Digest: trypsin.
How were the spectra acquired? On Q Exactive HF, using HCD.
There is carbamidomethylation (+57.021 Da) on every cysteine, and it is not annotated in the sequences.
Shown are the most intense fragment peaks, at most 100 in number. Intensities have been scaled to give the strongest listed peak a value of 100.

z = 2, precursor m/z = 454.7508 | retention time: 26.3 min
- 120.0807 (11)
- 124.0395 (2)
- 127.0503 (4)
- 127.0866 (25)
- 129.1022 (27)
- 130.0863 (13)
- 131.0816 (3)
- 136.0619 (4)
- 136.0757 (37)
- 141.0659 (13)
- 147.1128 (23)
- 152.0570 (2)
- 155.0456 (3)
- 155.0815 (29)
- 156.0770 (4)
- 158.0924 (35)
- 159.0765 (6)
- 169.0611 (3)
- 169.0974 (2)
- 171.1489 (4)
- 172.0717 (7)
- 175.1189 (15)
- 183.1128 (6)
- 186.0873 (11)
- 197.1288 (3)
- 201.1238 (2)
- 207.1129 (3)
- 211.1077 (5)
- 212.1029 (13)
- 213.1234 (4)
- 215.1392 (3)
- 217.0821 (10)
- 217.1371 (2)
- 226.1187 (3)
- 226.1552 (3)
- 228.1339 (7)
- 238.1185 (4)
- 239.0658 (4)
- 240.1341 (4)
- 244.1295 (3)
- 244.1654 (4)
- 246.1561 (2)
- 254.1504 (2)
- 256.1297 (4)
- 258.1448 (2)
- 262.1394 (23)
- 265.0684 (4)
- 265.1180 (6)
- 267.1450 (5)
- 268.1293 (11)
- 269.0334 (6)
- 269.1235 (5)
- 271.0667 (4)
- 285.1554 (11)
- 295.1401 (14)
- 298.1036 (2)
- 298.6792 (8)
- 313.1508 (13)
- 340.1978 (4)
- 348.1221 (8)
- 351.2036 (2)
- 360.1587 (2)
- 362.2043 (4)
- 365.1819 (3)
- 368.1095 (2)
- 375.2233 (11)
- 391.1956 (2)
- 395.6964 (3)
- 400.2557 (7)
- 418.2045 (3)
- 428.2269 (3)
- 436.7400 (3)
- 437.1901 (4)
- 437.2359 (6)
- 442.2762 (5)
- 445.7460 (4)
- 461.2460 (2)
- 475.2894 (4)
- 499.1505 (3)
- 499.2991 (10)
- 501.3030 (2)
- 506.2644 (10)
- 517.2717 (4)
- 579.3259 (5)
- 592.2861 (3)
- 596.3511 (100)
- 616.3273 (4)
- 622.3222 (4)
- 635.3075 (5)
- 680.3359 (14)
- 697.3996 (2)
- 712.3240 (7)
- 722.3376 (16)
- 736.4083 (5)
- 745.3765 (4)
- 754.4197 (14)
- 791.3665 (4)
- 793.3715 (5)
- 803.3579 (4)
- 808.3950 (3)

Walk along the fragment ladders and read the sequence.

The precursor at m/z 454.7508, charge 2+, has a neutral mass of 907.487 Da.

y ladder (C-terminus first), start = water + proton (19.018):
y1 175.1189: +156.1011 = R
y2 246.1561: +71.0372 = A
y4 442.2762: +196.1201 = perhaps P + V (order unknown)
y5 499.2991: +57.0229 = G
y6 596.3511: +97.0520 = P
y7 697.3996: +101.0485 = T
y8 754.4197: +57.0201 = G
Whole peptide (MH+) minus the last y ion: 154.07 = perhaps G + P (order unknown)

b series (read from the N-terminus; start 1.007, a proton):
b2 155.0815: +154.0742 = perhaps G + P (order unknown)
b3 212.1029: +57.0214 = G
b4 313.1508: +101.0479 = T

These singly charged ions give only part of the sequence: <154.0742>GTPG<196.1201>AR.

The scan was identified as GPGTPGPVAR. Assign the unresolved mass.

GP weighs 154.074, for the gap of 154.0742.
PV weighs 196.121, for the gap of 196.1201.
Calculated mass 907.488 Da; observed 907.487 Da.

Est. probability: 99%
Explained peaks:
* 127.0866 = a2
* 155.0815 = b2
* 158.0924 = y1-NH3
* 175.1189 = y1
* 212.1029 = b3
* 238.1185 = int(PGT-H2O)
* 246.1561 = y2
* 254.1504 = int(GPV)
* 256.1297 = int(PGT)
* 285.1554 = a4
* 295.1401 = b4-H2O
* 298.6792 = y6 2+
* 313.1508 = b4
* 340.1978 = y7-H2O 2+
* 351.2036 = int(PGPV)
* 442.2762 = y4
* 445.7460 = precursor-H2O 2+
* 499.2991 = y5
* 579.3259 = y6-NH3
* 596.3511 = y6
* 697.3996 = y7
* 736.4083 = y8-H2O
* 754.4197 = y8